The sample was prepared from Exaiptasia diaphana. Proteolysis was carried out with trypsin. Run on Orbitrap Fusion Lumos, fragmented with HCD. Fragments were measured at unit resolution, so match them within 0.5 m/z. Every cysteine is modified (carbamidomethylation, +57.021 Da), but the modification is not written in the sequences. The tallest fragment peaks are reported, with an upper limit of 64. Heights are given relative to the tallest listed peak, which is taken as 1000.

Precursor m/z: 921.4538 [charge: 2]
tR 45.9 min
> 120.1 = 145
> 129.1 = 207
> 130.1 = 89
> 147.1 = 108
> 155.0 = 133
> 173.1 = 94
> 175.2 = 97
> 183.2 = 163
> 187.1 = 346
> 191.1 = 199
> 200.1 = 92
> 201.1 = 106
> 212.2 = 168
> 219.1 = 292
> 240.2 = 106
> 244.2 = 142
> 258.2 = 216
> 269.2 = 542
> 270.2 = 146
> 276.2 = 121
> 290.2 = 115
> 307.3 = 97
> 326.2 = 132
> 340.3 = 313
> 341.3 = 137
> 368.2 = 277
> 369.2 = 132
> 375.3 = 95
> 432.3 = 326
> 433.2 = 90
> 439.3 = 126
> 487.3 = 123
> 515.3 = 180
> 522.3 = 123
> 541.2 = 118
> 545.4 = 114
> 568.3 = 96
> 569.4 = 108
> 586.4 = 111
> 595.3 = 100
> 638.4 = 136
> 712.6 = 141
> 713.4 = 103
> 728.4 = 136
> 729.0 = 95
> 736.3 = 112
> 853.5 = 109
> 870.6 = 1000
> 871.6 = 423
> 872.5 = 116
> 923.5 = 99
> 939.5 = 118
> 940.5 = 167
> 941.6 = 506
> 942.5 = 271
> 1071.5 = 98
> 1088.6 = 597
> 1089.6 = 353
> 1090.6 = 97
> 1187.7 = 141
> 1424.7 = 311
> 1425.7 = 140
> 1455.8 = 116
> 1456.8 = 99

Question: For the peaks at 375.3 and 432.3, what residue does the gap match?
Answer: Delta = 57.0; match: glycine (G) (residue mass 57.0).

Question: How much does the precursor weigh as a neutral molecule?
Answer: 1840.893 Da = 2 × (m/z − 1.00728).

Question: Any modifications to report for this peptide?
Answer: The answer is no.

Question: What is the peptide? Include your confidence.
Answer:
1) EAGEPGNVFAPNNIGVEK	very high

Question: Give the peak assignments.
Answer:
147.1: y1
276.2: y2
375.3: y3
432.3: y4
545.4: y5
870.6: y8
941.6: y9
1088.6: y10
1187.7: y11
1455.8: y14
728.4: y14(2+)
201.1: b2
258.2: b3
541.2: b6
129.1: y1-18
853.5: y8-17
923.5: y9-18
183.2: b2-18
240.2: b3-18
638.4: b7-17
736.3: b8-18
173.1: a2
120.1: immonium F
433.2: y4+i
871.6: y8+i
942.5: y9+i
1089.6: y10+i
1456.8: y14+i

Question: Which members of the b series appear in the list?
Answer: b2, b3 and b6.

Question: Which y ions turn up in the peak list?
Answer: y1, y2, y3, y4, y5, y8, y9, y10, y11 and y14.

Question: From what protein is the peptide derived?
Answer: ADAM10 endopeptidase (A0A913X4R2), residues 135 to 152.